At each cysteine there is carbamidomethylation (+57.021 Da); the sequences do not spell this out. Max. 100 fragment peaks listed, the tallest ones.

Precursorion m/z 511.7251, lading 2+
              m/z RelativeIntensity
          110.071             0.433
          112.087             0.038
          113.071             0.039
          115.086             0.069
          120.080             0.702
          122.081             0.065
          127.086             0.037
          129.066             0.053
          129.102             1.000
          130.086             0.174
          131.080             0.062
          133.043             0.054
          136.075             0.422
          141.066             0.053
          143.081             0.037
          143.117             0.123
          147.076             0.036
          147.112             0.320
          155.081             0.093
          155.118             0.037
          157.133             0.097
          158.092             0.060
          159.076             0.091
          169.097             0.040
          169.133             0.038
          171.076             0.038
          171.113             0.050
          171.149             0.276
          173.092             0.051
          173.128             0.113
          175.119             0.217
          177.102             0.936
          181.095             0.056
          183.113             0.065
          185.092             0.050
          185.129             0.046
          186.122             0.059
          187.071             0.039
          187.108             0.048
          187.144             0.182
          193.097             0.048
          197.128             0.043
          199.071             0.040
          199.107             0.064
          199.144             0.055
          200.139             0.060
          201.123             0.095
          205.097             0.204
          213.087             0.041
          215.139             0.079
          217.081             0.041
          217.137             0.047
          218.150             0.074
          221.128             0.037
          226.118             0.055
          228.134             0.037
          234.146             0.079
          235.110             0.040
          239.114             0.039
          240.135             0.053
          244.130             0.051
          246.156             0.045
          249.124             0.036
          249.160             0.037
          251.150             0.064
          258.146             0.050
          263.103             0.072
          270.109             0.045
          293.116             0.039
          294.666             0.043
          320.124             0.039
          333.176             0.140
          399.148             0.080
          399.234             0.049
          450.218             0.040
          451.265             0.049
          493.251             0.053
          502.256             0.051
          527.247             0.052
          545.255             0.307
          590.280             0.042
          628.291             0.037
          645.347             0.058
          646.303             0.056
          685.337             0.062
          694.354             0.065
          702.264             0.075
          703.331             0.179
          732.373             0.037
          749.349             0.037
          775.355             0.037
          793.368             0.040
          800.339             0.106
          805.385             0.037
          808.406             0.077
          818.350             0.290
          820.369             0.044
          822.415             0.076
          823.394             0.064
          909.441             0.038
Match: GFDGTPDGEK - 99%
Mods: none
Elemental formula: C43H63N11O18
Theoretical neutral mass: 1021.4353 Da
Precursor error: +0.4 ppm
Cleavage: one end was not made by the enzyme
Order taken from the database: G1-F2, P6-D7, G8-E9
Peak assignments:
129.10  y1-H2O
177.10  a2
120.08  immonium F
147.11  y1
545.26  y5
818.35  y8
205.10  b2
703.33  y7
130.09  y1-NH3
333.18  y3
800.34  y8-H2O
399.15  int PDGE
646.30  y6
527.25  y5-H2O
258.15  y2-H2O
270.11  int PDG
320.12  b3
628.29  y6-H2O

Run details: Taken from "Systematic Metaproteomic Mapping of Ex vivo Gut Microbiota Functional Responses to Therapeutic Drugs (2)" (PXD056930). Enzyme used for proteolysis: trypsin. The mass spectrometer used was Orbitrap Exploris 480, with HCD as the fragmentation method.